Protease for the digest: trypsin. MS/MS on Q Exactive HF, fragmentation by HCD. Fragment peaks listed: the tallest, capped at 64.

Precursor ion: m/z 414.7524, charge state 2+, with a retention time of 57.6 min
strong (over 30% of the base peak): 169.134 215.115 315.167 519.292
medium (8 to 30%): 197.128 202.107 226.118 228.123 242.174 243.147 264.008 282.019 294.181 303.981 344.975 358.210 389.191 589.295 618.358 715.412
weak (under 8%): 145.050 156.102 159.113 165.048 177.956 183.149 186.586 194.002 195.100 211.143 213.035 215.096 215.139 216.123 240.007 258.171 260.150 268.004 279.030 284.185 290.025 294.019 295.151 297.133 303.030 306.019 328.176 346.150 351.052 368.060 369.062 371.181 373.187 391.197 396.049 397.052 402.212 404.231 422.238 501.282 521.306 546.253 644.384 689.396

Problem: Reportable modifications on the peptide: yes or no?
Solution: No, nothing to report.

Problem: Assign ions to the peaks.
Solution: 183.149 (a2+), 211.143 (b2+), 260.150 (y4++), 294.181 (y2+), 358.210 (y6++), 373.187 (internal-PQF), 404.231 (y3-H2O+), 422.238 (y3+), 501.282 (y4-H2O+), 519.292 (y4+), 618.358 (y5+), 715.412 (y6+)

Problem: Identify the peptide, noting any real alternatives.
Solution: IPVPQFK
Chance of being right: 98%